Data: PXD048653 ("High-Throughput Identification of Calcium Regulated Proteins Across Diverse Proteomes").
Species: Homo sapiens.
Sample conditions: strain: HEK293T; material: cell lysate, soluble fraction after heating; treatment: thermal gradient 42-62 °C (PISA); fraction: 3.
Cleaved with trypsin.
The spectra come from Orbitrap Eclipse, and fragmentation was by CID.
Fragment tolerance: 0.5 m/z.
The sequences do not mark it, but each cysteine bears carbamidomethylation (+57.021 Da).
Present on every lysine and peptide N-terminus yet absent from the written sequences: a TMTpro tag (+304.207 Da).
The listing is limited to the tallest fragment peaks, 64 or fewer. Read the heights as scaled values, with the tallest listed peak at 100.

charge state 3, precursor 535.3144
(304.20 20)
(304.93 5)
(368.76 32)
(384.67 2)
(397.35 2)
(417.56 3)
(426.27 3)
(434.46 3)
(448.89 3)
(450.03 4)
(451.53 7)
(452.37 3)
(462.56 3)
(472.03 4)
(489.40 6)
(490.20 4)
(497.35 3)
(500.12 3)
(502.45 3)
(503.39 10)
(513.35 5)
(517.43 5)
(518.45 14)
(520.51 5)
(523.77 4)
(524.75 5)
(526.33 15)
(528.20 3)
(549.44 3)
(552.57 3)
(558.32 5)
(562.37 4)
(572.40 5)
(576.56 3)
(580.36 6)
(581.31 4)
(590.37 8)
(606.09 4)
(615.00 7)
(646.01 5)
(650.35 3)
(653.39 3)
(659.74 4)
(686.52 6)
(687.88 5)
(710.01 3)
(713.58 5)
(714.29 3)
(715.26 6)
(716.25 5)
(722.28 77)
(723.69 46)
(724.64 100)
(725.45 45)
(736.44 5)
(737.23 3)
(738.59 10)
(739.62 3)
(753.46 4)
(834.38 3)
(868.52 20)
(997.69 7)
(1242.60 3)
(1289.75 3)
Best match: ALTYDEKR (prob. 0.99)
Modified residues: only the fixed ones | Molecular formula: C59[13C]14H120N14[15N]4O21 | Monoisotopic mass: 1602.9227 Da | Precursor error: -0.8 ppm | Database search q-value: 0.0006 | Measured neutral mass: 1602.921 Da | Stretches of unproven order: K7-R8
Marked peaks:
(304.20 20) (y2++)
(304.93 5) (unassigned)
(368.76 32) (unassigned)
(384.67 2) (unassigned)
(397.35 2) (unassigned)
(417.56 3) (unassigned)
(426.27 3) (unassigned)
(434.46 3) (unassigned)
(448.89 3) (unassigned)
(450.03 4) (unassigned)
(451.53 7) (unassigned)
(452.37 3) (unassigned)
(462.56 3) (unassigned)
(472.03 4) (unassigned)
(489.40 6) (b2+)
(490.20 4) (unassigned)
(497.35 3) (unassigned)
(500.12 3) (unassigned)
(502.45 3) (unassigned)
(503.39 10) (unassigned)
(513.35 5) (unassigned)
(517.43 5) (unassigned)
(518.45 14) (unassigned)
(520.51 5) (unassigned)
(523.77 4) (unassigned)
(524.75 5) (unassigned)
(526.33 15) (unassigned)
(528.20 3) (unassigned)
(549.44 3) (unassigned)
(552.57 3) (unassigned)
(558.32 5) (y6++)
(562.37 4) (a3+)
(572.40 5) (b3-H2O+)
(576.56 3) (unassigned)
(580.36 6) (unassigned)
(581.31 4) (unassigned)
(590.37 8) (b3+)
(606.09 4) (unassigned)
(615.00 7) (y7++)
(646.01 5) (unassigned)
(650.35 3) (unassigned)
(653.39 3) (unassigned)
(659.74 4) (unassigned)
(686.52 6) (unassigned)
(687.88 5) (unassigned)
(710.01 3) (unassigned)
(713.58 5) (unassigned)
(714.29 3) (unassigned)
(715.26 6) (unassigned)
(716.25 5) (unassigned)
(722.28 77) (unassigned)
(723.69 46) (unassigned)
(724.64 100) (unassigned)
(725.45 45) (unassigned)
(736.44 5) (y3+)
(737.23 3) (unassigned)
(738.59 10) (unassigned)
(739.62 3) (unassigned)
(753.46 4) (b4+)
(834.38 3) (unassigned)
(868.52 20) (b5+)
(997.69 7) (unassigned)
(1242.60 3) (unassigned)
(1289.75 3) (unassigned)